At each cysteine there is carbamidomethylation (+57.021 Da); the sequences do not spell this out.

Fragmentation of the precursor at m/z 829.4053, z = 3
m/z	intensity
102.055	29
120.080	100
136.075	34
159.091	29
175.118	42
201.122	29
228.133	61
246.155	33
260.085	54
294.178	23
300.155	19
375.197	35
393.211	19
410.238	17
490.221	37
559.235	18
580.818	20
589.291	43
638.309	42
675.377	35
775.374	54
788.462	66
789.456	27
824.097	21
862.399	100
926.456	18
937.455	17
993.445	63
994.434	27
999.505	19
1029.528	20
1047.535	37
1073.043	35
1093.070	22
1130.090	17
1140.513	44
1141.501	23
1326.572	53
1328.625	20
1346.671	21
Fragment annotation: y1 +R (175.118), y2 +A (246.155), y3 +E (375.197), y4 +D (490.221), y5 +V (589.291), y6 +W (775.374), y7 +S (862.399), y8 +M (993.445), y9 +F (1140.513), y11 +GE (1326.572), b4 (410.238), b7 +PPA (675.377), b8 +I (788.462), b11 +SGD (1047.535), b4-NH3 (393.211), b11-H2O (1029.528), IS internal (201.122), SGD internal (260.085), LGE internal (300.155), immonium E (102.055), immonium F (120.080), immonium W (159.091)
Likeliest peptide: QPLAPPAISGDLGEFMSWVDEAR (secure, 99%)
PTMs: none
Calculated mass: 2485.1948 Da
Error: -0.3 ppm
Matched intensity: 67%
Backbone bonds with an ion: 14 of 22
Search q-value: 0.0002
Measured neutral mass: 2485.194 Da

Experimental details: The sample material stems from Marchantia polymorpha. The sample: run type: fraction series; material: thallus with rhizoids; pooled conditions: Tak-1, Tak-2, Mpfer-1, Mpmri-1; extract: strong cation exchange fractionation; fraction: SCX fraction 7. Enzymatic digestion was performed using trypsin. Fragmentation by HCD; spectra measured on Q Exactive Plus.